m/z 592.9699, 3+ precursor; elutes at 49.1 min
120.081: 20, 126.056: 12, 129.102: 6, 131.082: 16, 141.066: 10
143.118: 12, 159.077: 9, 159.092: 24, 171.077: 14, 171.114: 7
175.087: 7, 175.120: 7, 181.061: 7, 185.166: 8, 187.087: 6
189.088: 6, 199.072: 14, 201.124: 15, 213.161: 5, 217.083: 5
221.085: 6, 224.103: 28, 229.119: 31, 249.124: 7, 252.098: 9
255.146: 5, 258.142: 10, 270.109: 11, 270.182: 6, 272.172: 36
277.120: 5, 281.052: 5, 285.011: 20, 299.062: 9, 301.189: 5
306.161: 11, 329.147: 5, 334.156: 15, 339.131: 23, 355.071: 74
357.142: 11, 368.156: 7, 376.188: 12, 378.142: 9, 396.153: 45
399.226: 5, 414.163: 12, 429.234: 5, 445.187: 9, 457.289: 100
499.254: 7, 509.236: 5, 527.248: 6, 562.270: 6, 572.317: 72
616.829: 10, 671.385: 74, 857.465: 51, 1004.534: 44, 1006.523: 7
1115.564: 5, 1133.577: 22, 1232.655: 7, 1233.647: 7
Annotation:
175.120,y1
272.172,y2
457.289,y4
572.317,y5
671.385,y6
857.465,y7
429.234,y7++
1004.534,y8
1133.577,y9
1232.655,y10
616.829,y10++
217.083,b2
255.146,y2-NH3
1115.564,y9-H2O
199.072,b2-H2O
270.109,b3-H2O
357.142,b4-H2O
414.163,b5-H2O
527.248,b6-H2O
189.088,a2
131.082,int(SA-CO)
141.066,int(SA-H2O)
143.118,int(GI-CO)
159.077,int(SA)
171.114,int(GI)
185.166,int(IV-CO)
201.124,int(VE-CO)
213.161,int(IV)
229.119,int(VE)
249.124,int(EF-CO)
270.182,int(GIV)
277.120,int(EF)
306.161,int(FW-CO)
334.156,int(FW)
376.188,int(VEF)
399.226,int(GIVE)
562.270,int(VEFW)
120.081,imm(F)
159.092,imm(W)
1233.647,y10 isotope
Match: ESASGIVEFWVDGKPR (confidence 99%)
Monoisotopic mass: 1775.8842 Da
Precursor error: +2.0 ppm
Explained intensity: 69%
Bond coverage: 10 of 15
Taxon: Homo sapiens

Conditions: The sample material stems from Homo sapiens. Fragment ions were generated by HCD.